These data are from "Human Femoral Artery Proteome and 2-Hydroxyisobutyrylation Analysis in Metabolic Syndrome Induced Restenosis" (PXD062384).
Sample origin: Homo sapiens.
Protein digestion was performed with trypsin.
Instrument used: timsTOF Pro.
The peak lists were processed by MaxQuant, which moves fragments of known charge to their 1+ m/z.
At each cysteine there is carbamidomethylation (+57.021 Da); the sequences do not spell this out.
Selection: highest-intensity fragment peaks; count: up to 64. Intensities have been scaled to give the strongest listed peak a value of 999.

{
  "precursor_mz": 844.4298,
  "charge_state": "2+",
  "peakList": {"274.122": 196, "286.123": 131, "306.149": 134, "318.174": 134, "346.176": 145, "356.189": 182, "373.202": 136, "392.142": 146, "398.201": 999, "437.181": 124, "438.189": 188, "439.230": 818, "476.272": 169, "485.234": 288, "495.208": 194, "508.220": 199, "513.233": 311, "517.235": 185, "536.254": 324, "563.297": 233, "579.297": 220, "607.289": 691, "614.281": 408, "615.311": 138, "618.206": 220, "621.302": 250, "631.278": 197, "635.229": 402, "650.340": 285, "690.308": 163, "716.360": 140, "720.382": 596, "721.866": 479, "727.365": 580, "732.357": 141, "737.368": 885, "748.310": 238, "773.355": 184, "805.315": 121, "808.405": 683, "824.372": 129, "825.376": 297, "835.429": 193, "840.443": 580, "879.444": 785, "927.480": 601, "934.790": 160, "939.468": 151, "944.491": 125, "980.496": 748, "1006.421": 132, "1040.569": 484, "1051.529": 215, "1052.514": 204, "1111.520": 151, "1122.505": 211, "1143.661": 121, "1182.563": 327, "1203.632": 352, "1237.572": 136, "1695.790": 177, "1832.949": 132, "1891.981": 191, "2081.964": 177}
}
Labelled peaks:
mz,ion
398.201,y4
513.233,y5 +D
614.281,y6 +T
727.365,y7 +L
840.443,y8 +I
927.480,y9 +S
1040.569,y10 +L
1203.632,y11 +Y
356.189,b3 +NIQ
485.234,b4 +E
721.866,y13-H2O^2
631.278,b5-NH3
835.429,p-H2O^2
What it could be:
1) NIQEYLSILTDPD[Dehydrated]GK | 0.85
2) none of these | 0.15
Modifications: dehydration on D13; Elemental formula: C75H118N18O26; Monoisotopic mass: 1686.8465 Da; Precursor error: -0.8 ppm; Explained intensity: 30%; Bonds covered: 9 of 14; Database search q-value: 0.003; Organism: Homo sapiens; Precursor neutral mass: 1686.845 Da; Stretches of unproven order: N1-Q3, P12-K15